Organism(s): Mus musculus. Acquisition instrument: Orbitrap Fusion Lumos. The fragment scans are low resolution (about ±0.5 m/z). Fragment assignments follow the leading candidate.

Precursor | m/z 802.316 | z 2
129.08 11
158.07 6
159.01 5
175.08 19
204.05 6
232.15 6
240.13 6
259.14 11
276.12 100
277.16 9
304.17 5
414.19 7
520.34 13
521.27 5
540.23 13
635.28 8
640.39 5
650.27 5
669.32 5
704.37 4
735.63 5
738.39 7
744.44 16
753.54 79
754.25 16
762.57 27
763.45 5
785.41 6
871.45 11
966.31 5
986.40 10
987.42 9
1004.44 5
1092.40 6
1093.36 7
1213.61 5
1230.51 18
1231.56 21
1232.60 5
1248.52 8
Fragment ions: 175.08 (y1), 276.12 (y2), 520.34 (y4), 635.28 (y5), 966.31 (y8), 159.01 (b2), 414.19 (b4), 158.07 (y1-NH3), 259.14 (y2-NH3), 1092.40 (y10-H3PO4), 1248.52 (y11-H3PO4), 240.13 (b3-H2O), 540.23 (b6-H3PO4), 871.45 (b9-H3PO4), 986.40 (b10-H3PO4), 1230.51 (b12-H3PO4), 753.54 (precursor-H3PO4(2+)), 521.27 (y4+i)
Suggested sequence: ASVRGS(+79.97)SEDDEDTR
Conf.: 85%
Other contenders: ASVRGSS(+79.97)EDDEDTR 10%
Too few site-determining ions to place the modification firmly.
Modified residues: phosphorylation on S6
Monoisotopic mass: 1602.6159 Da
Matched intensity: 64%
Organism: Mus musculus
Order not shown by the fragments: A1-S2, V3-R4, G5-S6, S7-D9, E11-D12